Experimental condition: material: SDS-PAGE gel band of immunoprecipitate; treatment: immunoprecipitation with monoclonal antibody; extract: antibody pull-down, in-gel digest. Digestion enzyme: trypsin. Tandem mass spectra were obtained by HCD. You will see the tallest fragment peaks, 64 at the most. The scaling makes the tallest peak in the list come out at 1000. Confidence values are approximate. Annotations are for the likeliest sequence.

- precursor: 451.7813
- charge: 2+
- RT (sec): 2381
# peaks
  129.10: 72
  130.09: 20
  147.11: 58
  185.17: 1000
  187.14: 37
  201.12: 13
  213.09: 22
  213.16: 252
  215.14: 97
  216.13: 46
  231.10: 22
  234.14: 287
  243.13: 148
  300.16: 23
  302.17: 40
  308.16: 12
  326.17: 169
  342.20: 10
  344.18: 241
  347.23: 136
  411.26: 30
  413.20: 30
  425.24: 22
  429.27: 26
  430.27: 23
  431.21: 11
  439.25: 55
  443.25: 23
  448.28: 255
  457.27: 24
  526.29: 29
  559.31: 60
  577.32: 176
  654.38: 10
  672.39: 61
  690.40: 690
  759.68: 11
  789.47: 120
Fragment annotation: 147.11 (y1 +K) | 234.14 (y2 +S) | 347.23 (y3 +L) | 448.28 (y4 +T) | 577.32 (y5 +E) | 690.40 (y6 +L) | 789.47 (y7 +V) | 213.16 (b2 +LV) | 129.10 (y1-H2O) | 130.09 (y1-NH3) | 216.13 (y2-H2O) | 430.27 (y4-H2O) | 559.31 (y5-H2O) | 672.39 (y6-H2O) | 185.17 (a2) | 187.14 (int(TL-CO)) | 201.12 (int(LS)) | 213.09 (int(ET-H2O)) | 215.14 (int(TL)) | 231.10 (int(ET)) | 243.13 (int(LE)) | 302.17 (int(TLS)) | 326.17 (int(LET-H2O)) | 342.20 (int(VLE)) | 344.18 (int(LET)) | 431.21 (int(ETLS)) | 443.25 (int(VLET)) | 457.27 (int(LETL))
Sequence: LVLETLSK - 99%
Mods: none; Calculated mass: 901.5484 Da; Intensity explained: 94%; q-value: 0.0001; Precursor neutral mass: 901.548 Da; Stretches of unproven order: none